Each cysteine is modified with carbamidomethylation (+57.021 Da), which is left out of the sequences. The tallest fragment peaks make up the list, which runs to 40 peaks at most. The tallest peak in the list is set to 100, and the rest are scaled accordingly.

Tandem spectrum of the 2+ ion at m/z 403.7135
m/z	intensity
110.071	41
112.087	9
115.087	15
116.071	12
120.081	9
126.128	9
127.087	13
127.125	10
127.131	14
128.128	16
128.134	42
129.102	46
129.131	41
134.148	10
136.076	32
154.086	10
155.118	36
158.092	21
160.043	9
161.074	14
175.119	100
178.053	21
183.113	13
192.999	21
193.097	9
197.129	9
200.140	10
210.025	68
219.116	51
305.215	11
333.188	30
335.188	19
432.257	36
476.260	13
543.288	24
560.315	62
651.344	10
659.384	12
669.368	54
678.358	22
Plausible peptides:
1) M[+15.9949]VQVASR 0.99
Molecular formula: C32H59N11O11S; Mass error: +1.0 ppm; Protein match: Xanthine dehydrogenase/oxidase (Xdh, Q00519); Location: 1049-1055; Stretches of unproven order: A5-S6
Ions assigned: imm. R-NH3 = 112.087 | y(1)-NH3 = 158.092 | y(1) = 175.119 | b(2)-CH4SO = 183.113 | a(2) = 219.116 | y(3) = 333.188 | y(4) = 432.257 | y(5)-NH3 = 543.288 | y(5) = 560.315 | y(6) = 659.384

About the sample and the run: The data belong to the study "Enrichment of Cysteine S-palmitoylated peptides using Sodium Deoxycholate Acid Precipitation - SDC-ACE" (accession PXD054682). The study covers Acyrthosiphon pisum and Mus musculus. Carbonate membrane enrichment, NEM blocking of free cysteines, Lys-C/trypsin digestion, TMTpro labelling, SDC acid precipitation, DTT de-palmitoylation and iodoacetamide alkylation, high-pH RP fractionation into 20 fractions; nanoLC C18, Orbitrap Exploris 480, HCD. Experimental condition: material: tissue membrane protein fraction (pooled TMT mix of six tissues); tmt channels: kidney, heart, brain, liver, brown adipose tissue, white adipose tissue (2 replicates each), tissue mixture; extract: SDC-ACE enriched de-palmitoylated peptides; method: TMTpro labelling, high pH RP fractionation, Orbitrap Exploris 480, HCD; fraction: high pH fraction 03. Cleavage enzyme: trypsin. These are HCD spectra.